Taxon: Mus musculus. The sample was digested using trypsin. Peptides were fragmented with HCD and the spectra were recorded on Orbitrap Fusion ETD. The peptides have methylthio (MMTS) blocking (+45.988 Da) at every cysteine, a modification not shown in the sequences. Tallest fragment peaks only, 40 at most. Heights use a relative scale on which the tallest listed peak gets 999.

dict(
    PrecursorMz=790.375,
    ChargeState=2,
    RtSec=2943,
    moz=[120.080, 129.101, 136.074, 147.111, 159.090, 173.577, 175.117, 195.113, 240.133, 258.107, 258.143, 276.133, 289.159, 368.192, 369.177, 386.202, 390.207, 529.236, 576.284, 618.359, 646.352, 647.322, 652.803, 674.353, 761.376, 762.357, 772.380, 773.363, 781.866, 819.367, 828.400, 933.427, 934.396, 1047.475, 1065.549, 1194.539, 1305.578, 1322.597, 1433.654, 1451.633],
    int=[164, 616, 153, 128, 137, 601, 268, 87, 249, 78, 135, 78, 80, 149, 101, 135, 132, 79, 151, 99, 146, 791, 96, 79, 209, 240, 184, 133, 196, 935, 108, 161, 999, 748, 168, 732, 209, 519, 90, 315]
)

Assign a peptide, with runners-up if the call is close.
1. KEQFLDGDAWTNR (confidence 0.99)

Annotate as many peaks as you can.
175.12 y(1) +R | 289.16 y(2) +N | 390.21 y(3) +T | 576.28 y(4) +W | 647.32 y(5) +A | 762.36 y(6) +D | 819.37 y(7) +G | 934.40 y(8) +D | 1047.48 y(9) +L | 1194.54 y(10) +F | 1322.60 y(11) +Q | 1451.63 y(12) +E | 258.14 b(2) +KE | 386.20 b(3) +Q | 646.35 b(5) +FL | 761.38 b(6) +D | 933.43 b(8) +GD | 1305.58 y(11)-NH3 | 652.80 y(11)-H2O++ | 240.13 b(2)-H2O | 368.19 b(3)-H2O | 369.18 b(3)-NH3 | 618.36 a(5) | 781.87 precursor-NH3++ | 258.11 internal EQ | 276.13 internal QF | 120.08 imm. F | 159.09 imm. W